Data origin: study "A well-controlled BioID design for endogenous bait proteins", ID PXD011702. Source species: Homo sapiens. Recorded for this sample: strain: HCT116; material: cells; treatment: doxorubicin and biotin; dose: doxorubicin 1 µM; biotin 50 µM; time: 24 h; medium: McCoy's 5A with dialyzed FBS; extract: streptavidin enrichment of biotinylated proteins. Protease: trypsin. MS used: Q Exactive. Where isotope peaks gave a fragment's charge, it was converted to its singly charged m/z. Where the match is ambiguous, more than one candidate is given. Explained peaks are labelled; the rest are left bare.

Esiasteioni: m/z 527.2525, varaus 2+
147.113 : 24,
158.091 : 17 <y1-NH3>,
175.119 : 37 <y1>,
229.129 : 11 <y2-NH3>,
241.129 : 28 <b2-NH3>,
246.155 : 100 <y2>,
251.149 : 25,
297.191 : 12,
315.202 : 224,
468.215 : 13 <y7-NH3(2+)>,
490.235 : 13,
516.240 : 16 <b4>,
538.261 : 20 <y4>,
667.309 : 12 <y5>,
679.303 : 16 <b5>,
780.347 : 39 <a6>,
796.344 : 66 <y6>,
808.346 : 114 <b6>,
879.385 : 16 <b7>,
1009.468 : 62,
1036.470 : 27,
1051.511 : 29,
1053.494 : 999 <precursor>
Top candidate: TREEYEAR [very strong, 99%]
Molecular formula: C43H68N14O17
Calculated monoisotopic mass: 1052.4887 Da
Precursor mass error: +1.7 ppm
Backbone bonds with an ion: 6 of 7
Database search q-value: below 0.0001
Neutral mass: 1052.490 Da